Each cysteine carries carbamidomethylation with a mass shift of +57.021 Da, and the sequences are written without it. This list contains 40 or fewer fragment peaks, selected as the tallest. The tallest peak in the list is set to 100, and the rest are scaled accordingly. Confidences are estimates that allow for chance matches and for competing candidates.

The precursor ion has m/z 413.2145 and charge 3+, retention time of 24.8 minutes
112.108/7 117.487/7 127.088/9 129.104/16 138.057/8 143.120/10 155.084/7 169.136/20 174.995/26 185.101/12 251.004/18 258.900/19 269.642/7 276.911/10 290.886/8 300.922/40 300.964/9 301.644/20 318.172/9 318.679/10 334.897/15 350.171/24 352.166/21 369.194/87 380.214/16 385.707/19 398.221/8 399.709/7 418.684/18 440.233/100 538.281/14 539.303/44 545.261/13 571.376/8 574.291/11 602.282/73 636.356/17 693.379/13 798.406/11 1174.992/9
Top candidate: RPGSM[Oxidation]GPVAPN[Ammonia-loss]R (confidence 0.70)
Precursor neutral mass: 1236.622 Da
Peak labels: 369.19 [y3], 185.10 [y3 2+], 440.23 [y4], 539.30 [y5], 636.36 [y6], 318.68 [y6 2+], 693.38 [y7], 398.22 [b4], 545.26 [b5], 602.28 [b6], 301.64 [b6 2+], 350.17 [b7 2+], 798.41 [b8], 399.71 [b8 2+], 352.17 [y3-NH3], 380.21 [b4-H2O], 538.28 [b6-CH4SO], 127.09 [internal-PG-CO], 155.08 [internal-PG]

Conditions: The sample: material: bacterial cells; medium: meat simulation medium; time: exponential growth phase. Enzymatic digestion was performed using trypsin. Measured on Q Exactive HF-X (HCD).